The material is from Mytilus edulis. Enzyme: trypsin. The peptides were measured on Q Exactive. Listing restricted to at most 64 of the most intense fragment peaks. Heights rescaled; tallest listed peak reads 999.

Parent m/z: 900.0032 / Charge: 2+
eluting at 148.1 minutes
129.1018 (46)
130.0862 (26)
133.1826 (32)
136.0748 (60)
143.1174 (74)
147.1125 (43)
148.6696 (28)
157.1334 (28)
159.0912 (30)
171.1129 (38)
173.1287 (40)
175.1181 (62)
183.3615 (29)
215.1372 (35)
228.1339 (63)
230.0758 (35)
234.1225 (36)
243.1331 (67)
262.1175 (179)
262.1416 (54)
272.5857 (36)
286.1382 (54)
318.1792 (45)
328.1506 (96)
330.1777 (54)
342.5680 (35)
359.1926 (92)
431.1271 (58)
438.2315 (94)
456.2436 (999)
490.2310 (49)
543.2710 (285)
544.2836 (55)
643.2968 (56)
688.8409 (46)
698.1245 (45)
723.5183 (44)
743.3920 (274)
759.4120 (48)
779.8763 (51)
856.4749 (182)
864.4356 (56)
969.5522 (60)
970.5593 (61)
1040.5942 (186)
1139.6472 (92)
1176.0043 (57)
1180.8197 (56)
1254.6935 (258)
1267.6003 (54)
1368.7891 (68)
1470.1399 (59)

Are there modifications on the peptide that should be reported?
Negative.

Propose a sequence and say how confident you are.
GLFNLDVALISLSPPDK (confidence 99%)

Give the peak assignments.
y1-H2O 129.1018, y1-NH3 130.0862, a2 143.1174, y1 147.1125, b2 171.1129, internal-NL 228.1339, internal-FN-CO 234.1225, internal-FN 262.1175, y2 262.1416, internal-DVA 286.1382, b3 318.1792, y3 359.1926, y4-H2O 438.2315, y4 456.2436, internal-FNLD 490.2310, y5 543.2710, b6-NH3 643.2968, y7 743.3920, b7 759.4120, y8 856.4749, y9 969.5522, y9 M+1 970.5593, y10 1040.5942, y11 1139.6472, y12 1254.6935

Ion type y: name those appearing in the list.
y1, y2, y3, y4, y5, y7, y8, y9, y10, y11 and y12.

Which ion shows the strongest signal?
Ion y4 is the peak at m/z 456.2436: the last 4 residues (PPDK), charge 1+.